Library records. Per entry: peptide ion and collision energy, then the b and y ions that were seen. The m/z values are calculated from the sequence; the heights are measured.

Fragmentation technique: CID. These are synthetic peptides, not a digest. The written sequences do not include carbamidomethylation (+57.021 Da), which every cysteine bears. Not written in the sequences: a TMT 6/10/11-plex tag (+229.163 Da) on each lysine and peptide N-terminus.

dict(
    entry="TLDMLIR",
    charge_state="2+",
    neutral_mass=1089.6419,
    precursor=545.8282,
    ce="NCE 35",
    mz=[175.1190,288.2030,331.2179,401.2871,444.3019,532.3276,559.3289,647.3545,690.3694,760.4386,803.4534,916.5375],
    i=[12.0,2.0,6.0,2.0,6.0,81.0,100.0,6.0,26.0,8.0,49.0,24.0],
    label=["y1","y2","b1","y3","b2","y4","b3","y5","b4","y6","b5","b6"]
)

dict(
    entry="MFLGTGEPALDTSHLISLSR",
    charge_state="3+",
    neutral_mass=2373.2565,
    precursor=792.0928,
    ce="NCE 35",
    mz=[262.1510,361.2107,375.2350,413.2507,456.7667,462.2671,507.2906,508.2791,564.8040,575.3511,621.3632,656.8646,678.3846,688.4352,705.3910,769.9123,779.4323,825.4941,836.4538,843.9216,848.9468,877.4576,900.4636,912.5261,933.9996,957.0056,965.4964,1000.5217,1007.5338,1013.5738,1100.5797,1128.6007,1133.5863,1241.6848,1246.6703,1312.7219,1361.6973,1409.7747,1462.7449,1549.7770],
    i=[2.0,4.0,4.0,8.0,3.0,24.0,10.0,11.0,6.0,35.0,26.0,6.0,9.0,30.0,85.0,6.0,13.0,29.0,17.0,20.0,1.0,3.0,32.0,19.0,3.0,29.0,100.0,5.0,5.0,19.0,3.0,31.0,14.0,10.0,5.0,4.0,8.0,11.0,2.0,5.0],
    label=["y2","b1","y3","y7(2+)","y8(2+)","y4","y9(2+)","b2","y10(2+)","y5","b3","y12(2+)","b4","y6","y13(2+)","y14(2+)","b5","y7","b6","b14(2+)","y16(2+)","y17(2+)","b15(2+)","y8","y18(2+)","b16(2+)","b7","b17(2+)","y19(2+)","y9","b19(2+)","y10","b9","y11","b10","y12","b11","y13","b12","b13"]
)

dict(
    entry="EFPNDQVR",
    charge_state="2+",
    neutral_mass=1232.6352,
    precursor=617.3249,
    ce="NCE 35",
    mz=[175.1190,274.1874,359.2128,402.2459,438.2221,506.2812,517.2729,631.3158,717.3769,728.3686,832.4039,875.4370,960.4624,1059.5309],
    i=[3.0,1.0,32.0,63.0,3.0,50.0,2.0,2.0,13.0,38.0,100.0,40.0,22.0,15.0],
    label=["y1","y2","b1","y3","y7(2+)","b2","y4","y5","b4","y6","b5","y7","b6","b7"]
)

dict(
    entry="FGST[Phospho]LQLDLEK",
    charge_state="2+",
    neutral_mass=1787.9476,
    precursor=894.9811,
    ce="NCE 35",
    mz=[376.2757,377.2386,434.2601,487.7896,505.3183,521.2921,618.4024,634.8387,678.3547,702.3062,706.8654,733.4293,815.3902,846.5134,943.4488,974.5720,1056.5328,1087.6560,1171.5598,1284.6438,1412.7235,1413.6864],
    i=[11.0,6.0,2.0,1.0,2.0,3.0,13.0,3.0,13.0,2.0,100.0,3.0,4.0,88.0,3.0,2.0,2.0,13.0,9.0,2.0,2.0,5.0],
    label=["y1","b1","b2","y6(2+)","y2","b3","y3","y8(2+)","y9(2+)","b4","y10(2+)","y4","b5","y5","b6","y6","b7","y7","b8","b9","y10","b10"]
)

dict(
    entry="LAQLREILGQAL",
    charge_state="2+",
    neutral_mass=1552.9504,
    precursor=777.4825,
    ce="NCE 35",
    mz=[343.2543,414.2914,470.7925,501.3031,506.8111,527.3345,542.3500,570.8404,583.8766,612.3873,614.3872,655.4340,676.4166,711.9351,743.4298,811.5352,899.5309,940.5778,1012.6149,1053.6617,1140.6736,1166.7458,1211.7107,1223.7673,1351.8259],
    i=[7.0,5.0,8.0,1.0,1.0,9.0,9.0,2.0,15.0,6.0,2.0,9.0,100.0,42.0,2.0,3.0,6.0,3.0,6.0,7.0,5.0,12.0,16.0,6.0,2.0],
    label=["b1","b2","b6(2+)","y5","y9(2+)","b7(2+)","b3","y10(2+)","b8(2+)","b9(2+)","y6","b4","b10(2+)","b11(2+)","y7","b5","y8","b6","y9","b7","y10","b8","y11","b9","b10"]
)

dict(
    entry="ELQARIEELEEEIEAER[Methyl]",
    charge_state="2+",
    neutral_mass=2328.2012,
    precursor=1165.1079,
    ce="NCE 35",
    mz=[359.2128,389.2143,472.2969,518.2569,599.8351,600.3555,631.3409,656.3771,671.3926,720.8984,760.3835,785.4197,827.4937,829.9152,849.9410,865.4338,889.4261,906.4830,929.4631,940.5778,971.0043,986.0051,1006.5229,1018.4688,1069.6204,1071.0442,1131.5529,1198.6630,1260.5955,1311.7469,1389.6379,1440.7896,1502.7220,1569.8322,1658.8231,1698.8748,1811.9589,1941.0015],
    i=[3.0,12.0,5.0,3.0,4.0,12.0,15.0,4.0,7.0,4.0,15.0,20.0,14.0,2.0,41.0,5.0,23.0,18.0,4.0,9.0,50.0,100.0,23.0,8.0,39.0,34.0,36.0,27.0,29.0,6.0,6.0,25.0,11.0,16.0,2.0,15.0,4.0,16.0],
    label=["b1","y3","b2","y4","b8(2+)","b3","y5","b9(2+)","b4","b10(2+)","y6","b11(2+)","b5","y13(2+)","b12(2+)","y14(2+)","y7","b13(2+)","y15(2+)","b6","b14(2+)","y16(2+)","b15(2+)","y8","b7","b16(2+)","y9","b8","y10","b9","y11","b10","y12","b11","y13","b12","b13","b14"]
)

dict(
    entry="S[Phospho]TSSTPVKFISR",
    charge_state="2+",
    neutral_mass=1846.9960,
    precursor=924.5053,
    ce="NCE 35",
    mz=[375.2350,397.1686,489.8185,498.2162,522.3035,538.3449,585.2483,588.8687,632.3848,663.8572,672.2803,726.4246,737.3914,773.3280,793.9334,837.4494,870.3807,879.5613,969.4492,978.6298,1075.6825,1176.7302,1263.7622,1326.7070,1350.7943,1451.8419,1473.7755,1586.8595,1673.8916],
    i=[4.0,16.0,3.0,5.0,27.0,8.0,3.0,7.0,5.0,2.0,7.0,46.0,31.0,10.0,12.0,18.0,20.0,36.0,8.0,3.0,100.0,39.0,26.0,12.0,28.0,34.0,6.0,7.0,5.0],
    label=["y3","b1","y6(2+)","b2","y4","y7(2+)","b3","y8(2+)","y9(2+)","b8(2+)","b4","y11(2+)","b9(2+)","b5","b10(2+)","b11(2+)","b6","y5","b7","y6","y7","y8","y9","b8","y10","y11","b9","b10","b11"]
)

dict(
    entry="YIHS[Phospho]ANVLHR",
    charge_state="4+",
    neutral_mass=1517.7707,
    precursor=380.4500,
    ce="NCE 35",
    mz=[156.5926,175.1190,213.1346,262.6688,312.1779,319.6903,322.1919,338.4941,355.2088,393.2336,405.6911,425.2619,438.7080,441.2096,448.8936,498.2311,506.3176,507.2375,524.3303,547.7653,604.3073,643.3765],
    i=[6.0,9.0,6.0,3.0,95.0,2.0,11.0,10.0,5.0,4.0,4.0,25.0,4.0,2.0,15.0,100.0,17.0,9.0,4.0,64.0,3.0,1.0],
    label=["y2(2+)","y1","y3(2+)","y4(2+)","y2","y5(2+)","b3(2+)","y8(3+)","y6(2+)","b1","b4(2+)","y3","y7(2+)","b5(2+)","b9(3+)","b6(2+)","b2","y8(2+)","y4","b7(2+)","b8(2+)","b3"]
)

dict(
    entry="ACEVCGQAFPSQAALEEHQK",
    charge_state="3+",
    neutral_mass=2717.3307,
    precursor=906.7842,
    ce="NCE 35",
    mz=[301.2073,321.2003,376.2757,385.7216,450.2429,461.2380,504.3343,506.7849,542.3034,577.8220,590.2806,641.3932,685.3673,689.3490,733.8937,770.4358,807.4279,842.9464,849.3796,899.4784,935.4865,1012.5625,1015.5018,1034.4597,1065.0360,1083.5996,1105.4968,1108.0092,1129.5573,1154.6367,1172.0385,1209.5726,1252.5652,1282.6953,1369.7273,1436.6500,1466.7800,1564.7086,1613.8485,1635.7457,1706.7828,1819.8668,1948.9094],
    i=[3.0,4.0,25.0,2.0,2.0,5.0,26.0,5.0,8.0,6.0,21.0,39.0,5.0,39.0,77.0,32.0,29.0,12.0,22.0,8.0,4.0,27.0,7.0,22.0,10.0,29.0,52.0,16.0,2.0,21.0,12.0,4.0,100.0,14.0,5.0,2.0,37.0,2.0,3.0,2.0,3.0,1.0,1.0],
    label=["b1","y3(2+)","y1","y4(2+)","y5(2+)","b2","y2","y6(2+)","y7(2+)","y8(2+)","b3","y3","y10(2+)","b4","y11(2+)","y4","y12(2+)","y13(2+)","b5","y5","y15(2+)","y6","y16(2+)","b7","y17(2+)","y7","b8","b18(2+)","y18(2+)","y8","b19(2+)","y19(2+)","b9","y9","y10","b11","y11","b12","y12","b13","b14","b15","b16"]
)

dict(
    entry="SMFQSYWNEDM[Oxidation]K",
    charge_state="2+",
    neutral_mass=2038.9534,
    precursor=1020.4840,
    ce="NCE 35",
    mz=[317.2022,376.2757,448.2427,523.3112,595.3112,638.3381,723.3697,767.3807,810.4017,862.3865,881.4236,973.4651,1067.5029,1159.5444,1230.5663,1273.5873,1317.5983,1402.6299,1445.6569,1517.6569,1592.7252,1664.6923],
    i=[3.6,14.3,14.3,35.7,21.4,7.1,39.3,10.7,28.6,7.1,17.9,39.3,17.9,25.0,10.7,17.9,25.0,21.4,7.1,100.0,10.7,3.6],
    label=["b1","y1","b2","y2","b3","y3","b4","y4","b5","y11(2+)","y5","b6","y6","b7","y7","b8","y8","b9","y9","b10","y10","b11"]
)